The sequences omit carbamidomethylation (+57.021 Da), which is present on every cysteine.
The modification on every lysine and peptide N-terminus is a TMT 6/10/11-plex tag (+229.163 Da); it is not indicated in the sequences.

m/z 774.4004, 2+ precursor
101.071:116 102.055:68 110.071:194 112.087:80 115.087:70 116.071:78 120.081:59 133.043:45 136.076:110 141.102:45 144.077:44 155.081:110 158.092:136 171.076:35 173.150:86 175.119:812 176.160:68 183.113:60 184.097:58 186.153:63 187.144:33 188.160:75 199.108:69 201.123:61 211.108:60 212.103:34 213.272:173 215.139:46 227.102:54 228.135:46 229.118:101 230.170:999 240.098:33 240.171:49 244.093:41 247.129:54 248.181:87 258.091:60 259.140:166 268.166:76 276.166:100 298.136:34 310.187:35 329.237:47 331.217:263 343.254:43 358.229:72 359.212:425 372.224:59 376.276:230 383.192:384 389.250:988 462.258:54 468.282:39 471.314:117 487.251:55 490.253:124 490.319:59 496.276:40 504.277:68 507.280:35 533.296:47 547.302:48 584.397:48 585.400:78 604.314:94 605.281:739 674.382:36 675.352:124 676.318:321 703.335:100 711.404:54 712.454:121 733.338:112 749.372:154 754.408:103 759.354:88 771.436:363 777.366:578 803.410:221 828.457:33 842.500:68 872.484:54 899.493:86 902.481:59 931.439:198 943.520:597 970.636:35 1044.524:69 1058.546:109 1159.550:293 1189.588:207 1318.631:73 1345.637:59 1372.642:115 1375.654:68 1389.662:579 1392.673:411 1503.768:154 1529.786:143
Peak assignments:
175.12 → y1
276.17 → y2
389.25 → y3
504.28 → y4
674.38 → y6
771.44 → y7
872.48 → y8
943.52 → y9
1058.55 → y10
1189.59 → y11
359.21 → b1
490.25 → b2
605.28 → b3
676.32 → b4
777.37 → b5
931.44 → b7
1044.52 → b8
1159.55 → b9
158.09 → y1-NH3
259.14 → y2-NH3
372.22 → y3-NH3
487.25 → y4-NH3
754.41 → y7-NH3
759.35 → b5-H2O
331.22 → a1
462.26 → a2
749.37 → a5
155.08 → internal PG
187.14 → internal LT-CO
199.11 → internal TP
201.12 → internal ID-CO
215.14 → internal LT
229.12 → internal ID
268.17 → internal PGI
383.19 → internal PGID
496.28 → internal PGIDL
102.06 → imm(E)
112.09 → imm(R-NH3)
230.17 → intact tag
Leading candidate: EMDATPGIDLTR (confidence 99%)
Formula: C62[13C]4H111N16[15N]O23S; Calculated mass: 1546.7864 Da; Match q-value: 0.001; From protein: Keratin, type I cytoskeletal 13 (KRT13, P13646); Taxon: Homo sapiens; Precursor neutral mass: 1546.786 Da; Termini: one end was not made by the enzyme

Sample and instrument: Origin (species): Homo sapiens. Conditions of this sample: material: esophageal biopsy; multiplexed: Barrett's esophagus, paired adjacent normal and non-Barrett's control biopsies. The enzyme used for digestion was trypsin. Acquired on Q Exactive HF-X. The peak lists were processed by MaxQuant, which moves fragments of known charge to their 1+ m/z.